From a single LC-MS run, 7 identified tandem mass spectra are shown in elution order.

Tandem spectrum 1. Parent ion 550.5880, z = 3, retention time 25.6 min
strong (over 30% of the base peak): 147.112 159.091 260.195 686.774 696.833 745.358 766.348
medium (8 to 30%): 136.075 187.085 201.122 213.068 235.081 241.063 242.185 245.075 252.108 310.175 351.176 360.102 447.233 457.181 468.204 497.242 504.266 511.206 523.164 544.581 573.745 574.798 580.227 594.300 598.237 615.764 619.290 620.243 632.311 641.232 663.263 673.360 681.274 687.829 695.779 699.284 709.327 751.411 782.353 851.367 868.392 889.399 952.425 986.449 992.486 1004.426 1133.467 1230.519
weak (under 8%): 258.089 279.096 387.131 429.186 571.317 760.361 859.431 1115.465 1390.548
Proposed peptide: C[+57.0215]PEDRPIYDEDLK
Posterior probability: 0.99
Calculated monoisotopic mass: 1648.7403 Da
Peak annotations:
imm Y	136.075
y1	147.112
y2-H2O	242.185
internal-ED	245.075
b2	258.089
y2	260.195
internal-YD	279.096
internal-DED	360.102
b3	387.131
y12+++	497.242
y4	504.266
internal-YDED	523.164
precursor-H2O+++	544.581
b9++	573.745
y9++	574.798
y5	619.290
y10++	632.311
b5-NH3	641.232
b11-H2O++	686.774
y11-H2O++	687.829
b11++	695.779
y11++	696.833
y12++	745.358
y6	782.353
b7-NH3	851.367
b7	868.392
y8	992.486
b11	1390.548
Looks chimeric with: NHVC[+57.0215]STWGDFHYK/3 at m/z 550.91, with b2 252.108, y2 310.175, b3 351.176, y3 447.233, b4 511.206, y4 594.300, b5 598.237, b6 699.284, y5 709.327, y6 766.348, y7 952.425

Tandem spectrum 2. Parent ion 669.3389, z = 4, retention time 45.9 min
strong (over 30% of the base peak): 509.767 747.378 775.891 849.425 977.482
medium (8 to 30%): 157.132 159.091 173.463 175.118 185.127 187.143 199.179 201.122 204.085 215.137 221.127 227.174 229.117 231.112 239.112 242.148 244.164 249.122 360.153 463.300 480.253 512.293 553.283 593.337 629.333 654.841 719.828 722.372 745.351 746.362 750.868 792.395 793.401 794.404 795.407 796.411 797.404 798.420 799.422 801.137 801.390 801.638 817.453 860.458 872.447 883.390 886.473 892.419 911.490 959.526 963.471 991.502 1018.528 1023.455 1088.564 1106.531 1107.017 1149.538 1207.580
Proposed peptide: IIVHPADAC[+57.0215]FGGQWEIRPDTHVR
Posterior probability: 0.90
Calculated monoisotopic mass: 2673.3234 Da
Peak annotations:
imm W	159.091
y1	175.118
a2	199.179
b2	227.174
b4	463.300
y4	512.293
y9-NH3++	553.283
y10++	654.841
y12++	747.378
y13++	775.891
b8	817.453
y14++	849.425
b9	977.482

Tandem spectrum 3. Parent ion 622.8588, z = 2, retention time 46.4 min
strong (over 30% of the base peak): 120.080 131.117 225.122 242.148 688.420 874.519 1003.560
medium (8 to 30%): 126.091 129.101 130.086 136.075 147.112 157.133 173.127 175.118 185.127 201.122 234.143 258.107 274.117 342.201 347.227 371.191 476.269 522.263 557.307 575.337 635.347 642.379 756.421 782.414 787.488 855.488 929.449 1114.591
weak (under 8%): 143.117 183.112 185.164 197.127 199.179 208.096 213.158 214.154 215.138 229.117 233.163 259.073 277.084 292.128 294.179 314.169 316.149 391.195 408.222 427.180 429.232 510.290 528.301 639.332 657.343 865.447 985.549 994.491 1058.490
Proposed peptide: LQESVIVEISK
Posterior probability: 0.99
Calculated monoisotopic mass: 1243.7024 Da
Peak annotations:
y1-H2O	129.101
y1-NH3	130.086
y1	147.112
internal-IS-CO	173.127
internal-IS-H2O	183.112
internal-VI-CO	185.164
internal-IS	201.122
internal-VI	213.158
a2	214.154
b2-NH3	225.122
internal-VE	229.117
y2	234.143
b2	242.148
internal-QE	258.107
internal-ESV	316.149
internal-IVE	342.201
y3	347.227
b3	371.191
internal-ESVI	429.232
y4	476.269
y10-H2O++	557.307
y5	575.337
y6	688.420
y7	787.488
y8	874.519
y9-H2O	985.549
y9	1003.560
y10-NH3	1114.591

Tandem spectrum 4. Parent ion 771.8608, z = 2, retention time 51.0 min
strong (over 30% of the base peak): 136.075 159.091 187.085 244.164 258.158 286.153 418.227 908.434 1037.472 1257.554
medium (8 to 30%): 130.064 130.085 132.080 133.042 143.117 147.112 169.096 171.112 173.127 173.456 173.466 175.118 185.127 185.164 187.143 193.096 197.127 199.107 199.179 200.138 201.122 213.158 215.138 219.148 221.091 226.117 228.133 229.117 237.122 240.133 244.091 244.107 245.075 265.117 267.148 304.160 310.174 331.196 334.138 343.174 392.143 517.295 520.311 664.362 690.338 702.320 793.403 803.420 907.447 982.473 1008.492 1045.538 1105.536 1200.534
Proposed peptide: VWGYEDEFVSSPK
Posterior probability: 0.99
Calculated monoisotopic mass: 1541.7038 Da
Peak annotations:
y1-NH3	130.085
imm Y	136.075
y1	147.112
imm W	159.091
internal-GY-CO	193.096
internal-GY	221.091
internal-WG	244.107
y2	244.164
internal-ED	245.075
a2	258.158
b2	286.153
y3	331.196
b3	343.174
internal-DEF	392.143
y4	418.227
y5	517.295
y6	664.362
y7	793.403
y8	908.434
y9	1037.472
y10	1200.534
y11	1257.554

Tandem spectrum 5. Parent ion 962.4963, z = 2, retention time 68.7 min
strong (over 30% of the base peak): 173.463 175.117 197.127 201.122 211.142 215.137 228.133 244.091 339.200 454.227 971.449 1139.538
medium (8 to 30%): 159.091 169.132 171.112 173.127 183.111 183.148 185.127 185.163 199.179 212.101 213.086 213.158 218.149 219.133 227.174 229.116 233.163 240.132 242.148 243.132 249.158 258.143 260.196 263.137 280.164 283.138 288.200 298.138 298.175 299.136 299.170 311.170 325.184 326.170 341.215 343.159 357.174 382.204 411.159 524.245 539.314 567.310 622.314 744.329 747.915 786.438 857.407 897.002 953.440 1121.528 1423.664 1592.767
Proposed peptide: ESGHIGYLNPAPLQDITV
Posterior probability: 0.90
Calculated monoisotopic mass: 1922.9738 Da
Peak annotations:
y2-H2O	201.122
y2	219.133
b4	411.159
b5	524.245
b7	744.329
b8	857.407
b9-H2O	953.440
b9	971.449
b11-H2O	1121.528
b11	1139.538
b15	1592.767

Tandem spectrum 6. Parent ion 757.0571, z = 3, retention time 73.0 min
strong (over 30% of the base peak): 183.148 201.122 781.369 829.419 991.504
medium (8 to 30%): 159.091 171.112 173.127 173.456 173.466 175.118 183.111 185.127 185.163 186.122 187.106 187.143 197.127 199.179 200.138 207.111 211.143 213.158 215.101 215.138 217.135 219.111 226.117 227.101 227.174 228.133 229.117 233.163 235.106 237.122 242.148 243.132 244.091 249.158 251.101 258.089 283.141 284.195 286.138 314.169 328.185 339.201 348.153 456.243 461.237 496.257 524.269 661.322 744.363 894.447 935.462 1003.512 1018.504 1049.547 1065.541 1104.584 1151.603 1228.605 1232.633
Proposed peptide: DVLGANPC[+57.0215]PIQIPIGAEETFK
Posterior probability: 0.90
Calculated monoisotopic mass: 2268.1460 Da
Peak annotations:
a2	187.106
b2	215.101
internal-LGA	242.148
internal-ANP	283.141
b3	328.185
internal-PIQ	339.201
b5	456.243
y9++	496.257
y4	524.269
y7	781.369
y8	894.447
y9	991.504
y10	1104.584

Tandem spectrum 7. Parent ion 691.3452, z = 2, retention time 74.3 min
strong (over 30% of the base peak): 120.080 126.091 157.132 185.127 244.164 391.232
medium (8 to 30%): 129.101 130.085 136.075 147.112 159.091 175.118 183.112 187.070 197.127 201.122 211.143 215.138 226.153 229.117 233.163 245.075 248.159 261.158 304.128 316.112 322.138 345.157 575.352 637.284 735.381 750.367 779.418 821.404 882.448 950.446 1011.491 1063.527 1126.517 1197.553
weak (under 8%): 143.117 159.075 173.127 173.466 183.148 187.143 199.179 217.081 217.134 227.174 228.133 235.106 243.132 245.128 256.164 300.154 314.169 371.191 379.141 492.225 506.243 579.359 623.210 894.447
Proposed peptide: ALADEFC[+57.0215]ALFPK
Posterior probability: 0.99
Calculated monoisotopic mass: 1380.6748 Da
Peak annotations:
imm F	120.080
y1-H2O	129.101
y1-NH3	130.085
y1	147.112
a2	157.132
internal-AD-CO	159.075
b2	185.127
internal-AD	187.070
internal-DE-CO	217.081
internal-FP-CO	217.134
y2-H2O	226.153
internal-LF-CO	233.163
y2	244.164
internal-DE	245.075
internal-FP	245.128
b3	256.164
internal-LF	261.158
internal-LAD	300.154
internal-ADE	316.112
internal-C[+57.0215]AL	345.157
b4	371.191
internal-FC[+57.0215]A	379.141
y3	391.232
internal-FC[+57.0215]AL	492.225
y5	575.352
y6	735.381
y7	882.448
y8	1011.491
y9	1126.517
y10	1197.553

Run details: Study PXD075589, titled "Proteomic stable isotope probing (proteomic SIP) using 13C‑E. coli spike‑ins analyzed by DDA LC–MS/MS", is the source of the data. Recorded for this sample: organism: mouse gut microbiome with Escherichia coli spike-in; material: feces peptides spiked with E. coli peptides; treatment: 13C-labeled E. coli peptide spike-in; dose: 50 atom% 13C. Protein cleavage by trypsin. Tandem mass spectra were obtained on Orbitrap Fusion by means of HCD fragmentation.